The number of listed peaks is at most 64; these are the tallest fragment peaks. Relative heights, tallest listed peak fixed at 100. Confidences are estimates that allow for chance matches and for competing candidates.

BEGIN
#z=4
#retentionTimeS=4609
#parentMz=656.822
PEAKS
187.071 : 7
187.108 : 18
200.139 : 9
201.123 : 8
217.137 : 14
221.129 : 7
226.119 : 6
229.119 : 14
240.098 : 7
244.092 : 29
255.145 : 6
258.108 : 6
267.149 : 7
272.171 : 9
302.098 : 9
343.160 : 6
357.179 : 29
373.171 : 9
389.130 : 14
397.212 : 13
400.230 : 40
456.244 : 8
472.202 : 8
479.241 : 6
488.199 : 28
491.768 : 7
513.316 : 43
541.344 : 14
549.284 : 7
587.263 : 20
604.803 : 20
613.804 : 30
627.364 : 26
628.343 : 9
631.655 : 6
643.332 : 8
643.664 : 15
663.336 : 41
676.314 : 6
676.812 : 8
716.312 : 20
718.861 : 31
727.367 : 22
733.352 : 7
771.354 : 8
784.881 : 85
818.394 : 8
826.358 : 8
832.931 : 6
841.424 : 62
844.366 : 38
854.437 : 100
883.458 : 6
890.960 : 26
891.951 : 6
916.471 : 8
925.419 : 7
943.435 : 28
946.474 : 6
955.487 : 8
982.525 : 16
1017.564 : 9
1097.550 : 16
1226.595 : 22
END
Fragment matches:
272.171 → y(2)
400.230 → y(3)
513.316 → y(4)
628.343 → y(5)
854.437 → y(7)
982.525 → y(8)
491.768 → y(8)(2+)
1097.550 → y(9)
549.284 → y(9)(2+)
1226.595 → y(10)
613.804 → y(10)(2+)
663.336 → y(11)(2+)
727.367 → y(12)(2+)
784.881 → y(13)(2+)
841.424 → y(14)(2+)
890.960 → y(15)(2+)
187.108 → b(2)
373.171 → b(4)
488.199 → b(5)
587.263 → b(6)
716.312 → b(7)
844.366 → b(8)
943.435 → b(9)
255.145 → y(2)-NH3
604.803 → y(10)-H2O(2+)
718.861 → y(12)-NH3(2+)
946.474 → y(16)-NH3(2+)
826.358 → b(8)-H2O
925.419 → b(9)-H2O
187.071 → int DA
201.123 → int VE-CO
226.119 → int QP
229.119 → int VE
240.098 → int EQ-H2O
244.092 → int DQ
258.108 → int EQ
302.098 → int DAD
343.160 → int DQV
357.179 → int VEQ
389.130 → int SDAD
456.244 → int VEQV
472.202 → int DVEQ
Candidate peptides: {"VSDADVEQVIDQVEDKPEDLQPR": "very high"}
Molecular formula: C110H178N30O44; Share of listed intensity explained: 82%; Backbone bonds with an ion: 18 of 22; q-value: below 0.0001

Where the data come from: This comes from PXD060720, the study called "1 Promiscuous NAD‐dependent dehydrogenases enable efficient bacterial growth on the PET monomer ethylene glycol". In terms of species, the sample is from Paracoccus denitrificans SD1. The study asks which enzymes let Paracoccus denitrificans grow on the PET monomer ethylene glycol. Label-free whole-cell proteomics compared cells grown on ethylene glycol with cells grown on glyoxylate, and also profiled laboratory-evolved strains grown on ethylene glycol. Conditions of this sample: material: cells. Digestion was done with trypsin. The spectra come from Orbitrap Exploris 480, and fragmentation was by HCD.